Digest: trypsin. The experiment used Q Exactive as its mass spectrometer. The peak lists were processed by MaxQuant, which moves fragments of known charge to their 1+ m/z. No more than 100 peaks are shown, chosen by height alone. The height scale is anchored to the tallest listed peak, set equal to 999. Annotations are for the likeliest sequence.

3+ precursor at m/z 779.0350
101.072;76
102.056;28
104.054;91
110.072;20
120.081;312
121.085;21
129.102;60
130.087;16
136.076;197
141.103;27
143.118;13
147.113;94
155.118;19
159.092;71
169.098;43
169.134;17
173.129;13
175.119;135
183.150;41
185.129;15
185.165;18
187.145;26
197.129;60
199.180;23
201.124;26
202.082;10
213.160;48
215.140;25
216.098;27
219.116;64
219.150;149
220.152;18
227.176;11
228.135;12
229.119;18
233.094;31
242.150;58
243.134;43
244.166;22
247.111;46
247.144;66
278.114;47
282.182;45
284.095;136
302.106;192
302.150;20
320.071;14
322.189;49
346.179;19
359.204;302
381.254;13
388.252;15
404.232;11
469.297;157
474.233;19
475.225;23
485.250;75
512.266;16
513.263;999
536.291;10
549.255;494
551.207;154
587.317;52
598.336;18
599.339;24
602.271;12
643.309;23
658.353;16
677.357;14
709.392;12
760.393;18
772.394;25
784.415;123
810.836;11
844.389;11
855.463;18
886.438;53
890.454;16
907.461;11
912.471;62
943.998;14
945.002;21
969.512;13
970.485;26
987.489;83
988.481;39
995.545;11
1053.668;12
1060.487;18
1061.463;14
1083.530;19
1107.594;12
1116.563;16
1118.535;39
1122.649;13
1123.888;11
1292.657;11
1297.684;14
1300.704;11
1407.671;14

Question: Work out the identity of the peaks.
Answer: 175.119 [y1], 359.204 [y3], 474.233 [y4], 587.317 [y5], 658.353 [y6], 772.394 [y7], 886.438 [y8], 987.489 [y9], 1118.535 [y10], 278.114 [b2], 346.179 [int. LMT], 104.054 [Imm-M], 120.081 [Imm-F], 136.076 [Imm-Y], 121.085 [Imm-F isotope]

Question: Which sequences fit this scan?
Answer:
#1 YNFNTYLMGLMTNNALDPSR 99%